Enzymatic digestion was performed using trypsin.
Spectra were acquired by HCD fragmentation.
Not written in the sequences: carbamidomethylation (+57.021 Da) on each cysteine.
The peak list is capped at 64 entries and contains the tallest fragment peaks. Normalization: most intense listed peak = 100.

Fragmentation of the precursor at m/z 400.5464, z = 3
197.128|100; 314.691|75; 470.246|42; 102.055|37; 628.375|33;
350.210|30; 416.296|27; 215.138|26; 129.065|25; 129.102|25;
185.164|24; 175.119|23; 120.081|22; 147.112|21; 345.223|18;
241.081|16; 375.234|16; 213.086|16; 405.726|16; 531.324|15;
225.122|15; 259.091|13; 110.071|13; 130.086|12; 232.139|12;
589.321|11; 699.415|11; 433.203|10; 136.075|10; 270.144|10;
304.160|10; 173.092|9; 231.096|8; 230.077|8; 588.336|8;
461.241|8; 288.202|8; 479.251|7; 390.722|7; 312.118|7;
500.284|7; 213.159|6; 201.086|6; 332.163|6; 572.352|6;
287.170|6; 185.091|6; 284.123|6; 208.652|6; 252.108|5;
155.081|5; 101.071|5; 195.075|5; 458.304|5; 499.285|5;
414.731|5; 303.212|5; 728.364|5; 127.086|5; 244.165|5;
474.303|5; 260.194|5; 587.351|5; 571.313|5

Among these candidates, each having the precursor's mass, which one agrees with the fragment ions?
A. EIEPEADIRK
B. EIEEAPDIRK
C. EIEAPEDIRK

Choice B (EIEEAPDIRK).

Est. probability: 99%
Interpreted peaks: a(1) 102.055, y(1)-18 129.102, y(1)-17 130.086, y(1) 147.112, internal EA-28 173.092, internal PD-28 185.091, internal EA 201.086, y(3)(2+) 208.652, internal PD 213.086, a(2) 215.138, b(2)-18 225.122, internal EE-28 231.096, internal EE-18 241.081, internal EE 259.091, internal APD 284.123, y(2) 303.212, y(5)(2+) 314.691, y(6)(2+) 350.210, y(7)-18(2+) 405.726, y(7)(2+) 414.731, y(3) 416.296, y(8)-18(2+) 470.246, y(8)(2+) 479.251, y(4) 531.324, y(5) 628.375, y(6) 699.415